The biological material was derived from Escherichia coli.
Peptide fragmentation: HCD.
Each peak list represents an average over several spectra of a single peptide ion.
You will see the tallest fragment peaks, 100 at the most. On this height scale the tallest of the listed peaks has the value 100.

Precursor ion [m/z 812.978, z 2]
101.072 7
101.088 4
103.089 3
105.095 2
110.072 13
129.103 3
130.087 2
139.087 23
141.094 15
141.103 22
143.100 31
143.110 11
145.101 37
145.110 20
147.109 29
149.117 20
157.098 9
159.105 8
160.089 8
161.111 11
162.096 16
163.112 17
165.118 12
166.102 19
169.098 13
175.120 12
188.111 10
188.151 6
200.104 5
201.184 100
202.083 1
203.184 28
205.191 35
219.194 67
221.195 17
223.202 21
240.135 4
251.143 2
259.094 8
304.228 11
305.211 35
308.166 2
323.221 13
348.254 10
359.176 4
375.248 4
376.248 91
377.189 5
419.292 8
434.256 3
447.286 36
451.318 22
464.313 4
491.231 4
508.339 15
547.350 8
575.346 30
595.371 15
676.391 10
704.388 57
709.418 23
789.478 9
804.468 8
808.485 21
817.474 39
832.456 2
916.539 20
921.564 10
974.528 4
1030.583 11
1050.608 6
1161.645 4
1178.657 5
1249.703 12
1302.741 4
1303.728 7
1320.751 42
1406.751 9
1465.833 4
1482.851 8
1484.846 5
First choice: (+304.21)-AAQEIVNSGK(+304.21)
Assignment confidence: 99%
Mods: an iTRAQ 8-plex tag on the N-terminus and an iTRAQ 8-plex tag on K10
Intensity explained: 39%
Bond coverage: 9 of 9
Order not fixed by the main ion series: none
Peaks accounted for: 101.072 is immonium Q | 305.211 is whole tag | 348.254 is a1 | 376.248 is b1 | 419.292 is a2 | 447.286 is b2 | 451.318 is y1 | 508.339 is y2 | 547.350 is a3 | 575.346 is b3 | 595.371 is y3 | 676.391 is a4 | 704.388 is b4 | 709.418 is y4 | 789.478 is a5 | 804.468 is precursor-17^2+ | 808.485 is y5 | 817.474 is b5 | 916.539 is b6 | 921.564 is y6 | 1030.583 is b7 | 1050.608 is y7 | 1161.645 is y8-17 | 1178.657 is y8 | 1249.703 is y9